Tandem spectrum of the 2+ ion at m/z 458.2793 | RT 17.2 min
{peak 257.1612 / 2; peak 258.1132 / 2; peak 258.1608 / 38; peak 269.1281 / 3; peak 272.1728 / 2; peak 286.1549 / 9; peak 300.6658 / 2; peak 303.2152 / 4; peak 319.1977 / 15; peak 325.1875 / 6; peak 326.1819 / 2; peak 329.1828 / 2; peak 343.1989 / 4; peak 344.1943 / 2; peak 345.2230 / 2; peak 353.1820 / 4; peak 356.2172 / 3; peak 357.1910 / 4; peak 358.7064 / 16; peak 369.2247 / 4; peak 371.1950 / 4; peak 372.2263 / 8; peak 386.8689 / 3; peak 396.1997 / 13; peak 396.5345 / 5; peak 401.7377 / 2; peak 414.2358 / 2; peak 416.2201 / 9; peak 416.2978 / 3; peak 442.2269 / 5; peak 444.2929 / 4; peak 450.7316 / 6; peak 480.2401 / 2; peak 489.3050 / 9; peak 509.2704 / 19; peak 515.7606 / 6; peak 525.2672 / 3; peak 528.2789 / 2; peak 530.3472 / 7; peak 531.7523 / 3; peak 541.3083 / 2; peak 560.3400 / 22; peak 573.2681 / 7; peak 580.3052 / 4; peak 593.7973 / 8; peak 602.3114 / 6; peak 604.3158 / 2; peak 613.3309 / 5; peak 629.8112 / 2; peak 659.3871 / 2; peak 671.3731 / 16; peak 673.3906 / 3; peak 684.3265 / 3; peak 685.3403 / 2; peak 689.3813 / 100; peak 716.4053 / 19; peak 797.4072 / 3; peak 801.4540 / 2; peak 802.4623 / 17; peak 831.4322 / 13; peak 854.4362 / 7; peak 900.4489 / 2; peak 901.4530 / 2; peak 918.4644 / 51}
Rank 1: LIEAGIATK - firm, 99%
PTMs: none
Chemical formula: C41H74N10O13
Precursor mass error: +0.4 ppm
Share of listed intensity explained: 36%
Bond coverage: 5 of 8
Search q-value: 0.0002
Protein match: Type II/IV secretion system ATPase, TadA family (MXAN_0759, Q1DE98)
Observed mass: 914.544 Da
Order not fixed by the main ion series: G5-I6, A7-K9
Peak assignments: {"y3": 319.1977, "GIAT internal": 343.1989, "b3": 356.2172, "IEAG internal": 371.1950, "y8++": 401.7377, "y5": 489.3050, "y6": 560.3400, "y7-H2O": 671.3731, "y7": 689.3813, "y8": 802.4623}
Looks chimeric with: AVWVSDGENLKR (3+), giving y2 303.2152, b3 357.1910, y3 416.2978, y5 659.3871, y6 716.4053, y7 831.4322, y8 918.4644

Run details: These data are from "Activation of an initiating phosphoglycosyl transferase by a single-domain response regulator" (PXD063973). The sample is from Myxococcus xanthus DK 1622. Conditions of this sample: strain: DK1622 background; material: cells. Digested with trypsin. Note that the data were acquired on Orbitrap Exploris 480 with HCD fragmentation.